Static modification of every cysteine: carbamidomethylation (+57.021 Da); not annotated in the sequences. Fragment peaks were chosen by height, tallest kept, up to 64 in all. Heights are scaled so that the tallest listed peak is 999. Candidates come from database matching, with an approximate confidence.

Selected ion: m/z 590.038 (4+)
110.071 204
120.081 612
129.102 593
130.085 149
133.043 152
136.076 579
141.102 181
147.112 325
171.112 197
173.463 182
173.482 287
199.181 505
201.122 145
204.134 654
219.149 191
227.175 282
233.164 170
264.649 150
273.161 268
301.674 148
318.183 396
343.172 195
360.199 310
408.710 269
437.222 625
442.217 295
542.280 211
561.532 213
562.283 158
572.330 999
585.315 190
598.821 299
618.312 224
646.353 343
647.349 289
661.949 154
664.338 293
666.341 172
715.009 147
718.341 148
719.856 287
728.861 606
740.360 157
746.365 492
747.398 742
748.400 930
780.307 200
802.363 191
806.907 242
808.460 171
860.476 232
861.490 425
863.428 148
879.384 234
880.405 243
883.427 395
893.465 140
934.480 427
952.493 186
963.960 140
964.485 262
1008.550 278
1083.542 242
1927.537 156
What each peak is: 110.071 -> immonium H, 129.102 -> y1-18, 130.085 -> y1-17, 133.043 -> immonium C(cam), 147.112 -> y1, 204.134 -> y2, 343.172 -> b3, 442.217 -> y8^2, 542.280 -> y10^2, 585.315 -> b4, 598.821 -> y11^2, 664.338 -> y12^2, 719.856 -> y13-18^2, 728.861 -> y13^2, 746.365 -> y7, 802.363 -> b6, 806.907 -> y15^2, 883.427 -> y8, 963.960 -> b16^2, 1083.542 -> y10
Top candidate: RGEK(gg)CGVEMLSLHDAENIGK (very strong)
Modifications: a diglycine remnant of ubiquitin on K4 | Elemental formula: C96H161N31O34S2 | Matched intensity: 32% | Bonds covered: 13 of 19 | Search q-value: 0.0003 | From protein: Long-chain-fatty-acid--CoA ligase 5 (Acsl5, Q8JZR0) | Position in protein: 222-241 | Protein's organism: Mus musculus | Neutral mass: 2356.123 Da | Residues whose order the peaks leave open: R1-E3, S11-L12, D14-E16, N17-I18

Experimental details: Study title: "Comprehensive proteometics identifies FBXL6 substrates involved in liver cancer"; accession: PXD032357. The sample derives from Mus musculus. The sample: material: liver tissue; health: hepatocellular carcinoma. Digestion of the proteins employed trypsin. For these measurements the instrument was Orbitrap Fusion and fragmentation was done by HCD.